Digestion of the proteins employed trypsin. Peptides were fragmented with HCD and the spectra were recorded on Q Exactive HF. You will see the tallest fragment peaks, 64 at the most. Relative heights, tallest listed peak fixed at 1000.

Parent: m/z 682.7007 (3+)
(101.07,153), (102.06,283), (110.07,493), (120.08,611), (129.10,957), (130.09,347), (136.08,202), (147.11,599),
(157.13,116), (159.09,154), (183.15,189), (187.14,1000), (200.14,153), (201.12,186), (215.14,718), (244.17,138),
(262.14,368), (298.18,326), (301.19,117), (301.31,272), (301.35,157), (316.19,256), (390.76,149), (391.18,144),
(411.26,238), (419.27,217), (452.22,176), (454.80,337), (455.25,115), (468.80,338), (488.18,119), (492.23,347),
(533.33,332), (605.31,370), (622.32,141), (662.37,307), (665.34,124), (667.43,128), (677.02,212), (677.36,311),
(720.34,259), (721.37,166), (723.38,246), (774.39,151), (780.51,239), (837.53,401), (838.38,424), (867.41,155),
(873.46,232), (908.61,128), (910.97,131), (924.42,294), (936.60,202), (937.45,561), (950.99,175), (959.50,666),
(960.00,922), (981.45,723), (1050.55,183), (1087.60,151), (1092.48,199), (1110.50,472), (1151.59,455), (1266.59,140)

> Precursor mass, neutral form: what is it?
2045.080 Da, obtained as 3 × (m/z − 1.00728).

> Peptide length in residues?
Length: 19 residues.

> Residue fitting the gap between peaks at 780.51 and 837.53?
Gap 57.02: glycine (G), residue mass 57.02.

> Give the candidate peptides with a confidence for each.
KPTRLAIGVEGGFDLTEDK
Confidence: 0.99

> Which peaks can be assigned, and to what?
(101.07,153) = n/a, (102.06,283) = imm(E), (110.07,493) = n/a, (120.08,611) = imm(F), (129.10,957) = y1-H2O+, (130.09,347) = y1-NH3+, (136.08,202) = n/a, (147.11,599) = y1+,
(157.13,116) = n/a, (159.09,154) = n/a, (183.15,189) = n/a, (187.14,1000) = LT-CO internal, (200.14,153) = n/a, (201.12,186) = n/a, (215.14,718) = LT internal, (244.17,138) = n/a,
(262.14,368) = y2+, (298.18,326) = n/a, (301.19,117) = n/a, (301.31,272) = n/a, (301.35,157) = n/a, (316.19,256) = n/a, (390.76,149) = b7++, (391.18,144) = y3+,
(411.26,238) = n/a, (419.27,217) = b8++, (452.22,176) = n/a, (454.80,337) = n/a, (455.25,115) = n/a, (468.80,338) = b9++, (488.18,119) = n/a, (492.23,347) = y4+,
(533.33,332) = b10++, (605.31,370) = y5+, (622.32,141) = n/a, (662.37,307) = n/a, (665.34,124) = n/a, (667.43,128) = b6+, (677.02,212) = prec-NH3+++, (677.36,311) = prec-NH3+++ iso1,
(720.34,259) = y6+, (721.37,166) = n/a, (723.38,246) = n/a, (774.39,151) = n/a, (780.51,239) = b7+, (837.53,401) = b8+, (838.38,424) = n/a, (867.41,155) = y7+,
(873.46,232) = n/a, (908.61,128) = n/a, (910.97,131) = y17++, (924.42,294) = y8+, (936.60,202) = b9+, (937.45,561) = n/a, (950.99,175) = y18-NH3++, (959.50,666) = y18++,
(960.00,922) = y18++ iso1, (981.45,723) = y9+, (1050.55,183) = n/a, (1087.60,151) = n/a, (1092.48,199) = y10-H2O+, (1110.50,472) = y10+, (1151.59,455) = n/a, (1266.59,140) = y12+

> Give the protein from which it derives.
Ubiquitin carboxyl-terminal hydrolase 5 (Usp5, P56399), residues 95 to 113.